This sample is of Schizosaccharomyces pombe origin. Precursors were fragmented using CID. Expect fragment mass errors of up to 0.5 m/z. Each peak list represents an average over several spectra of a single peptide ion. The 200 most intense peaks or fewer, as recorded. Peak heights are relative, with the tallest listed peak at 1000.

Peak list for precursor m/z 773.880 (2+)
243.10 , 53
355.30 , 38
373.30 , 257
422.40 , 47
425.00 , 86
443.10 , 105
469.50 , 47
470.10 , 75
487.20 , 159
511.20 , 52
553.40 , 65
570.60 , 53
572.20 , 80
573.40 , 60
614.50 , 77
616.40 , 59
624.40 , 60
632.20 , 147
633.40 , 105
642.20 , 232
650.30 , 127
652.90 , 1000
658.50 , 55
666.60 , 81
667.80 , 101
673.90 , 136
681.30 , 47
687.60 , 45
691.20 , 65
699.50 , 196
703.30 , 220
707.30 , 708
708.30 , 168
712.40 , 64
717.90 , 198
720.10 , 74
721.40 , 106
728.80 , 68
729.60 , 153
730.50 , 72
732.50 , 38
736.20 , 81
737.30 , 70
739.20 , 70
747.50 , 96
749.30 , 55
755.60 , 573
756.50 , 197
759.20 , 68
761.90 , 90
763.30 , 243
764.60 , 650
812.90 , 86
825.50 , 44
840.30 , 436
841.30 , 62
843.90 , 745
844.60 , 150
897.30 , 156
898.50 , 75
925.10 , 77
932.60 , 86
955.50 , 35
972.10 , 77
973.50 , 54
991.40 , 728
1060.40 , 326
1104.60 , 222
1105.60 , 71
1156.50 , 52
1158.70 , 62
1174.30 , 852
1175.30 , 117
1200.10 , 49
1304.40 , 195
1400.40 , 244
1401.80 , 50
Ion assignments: y3 +PEK 373.30; y4 +N 487.20; y5 +Y 650.30; y6 +G 707.30; y8 +FH 991.40; y9 +L 1104.60; y11 +AE 1304.40; y11(2+) 652.90; b2 +IE 243.10; b4 +AE 443.10; b6 +LF 703.30; b7 +H 840.30; b8 +G 897.30; b9 +Y 1060.40; b10 +N 1174.30; b12 +PE 1400.40; y4-NH3 470.10; y5-H2O 632.20; y8-H2O 973.50; b4-H2O 425.00; b10-H2O 1156.50; prec-H2O(2+) 764.60; y6 M+1 708.30; b7 M+1 841.30; y9 M+1 1105.60; b10 M+1 1175.30
Sequences that fit:
1. IEAELFHGYNPEK (confidence 99%)
Mods: none; Molecular formula: C71H103N17O22; Calculated mass: 1545.7464 Da; Bonds covered: 9 of 12; Residues the ladder does not order: I1-E2, A3-E4, P11-E12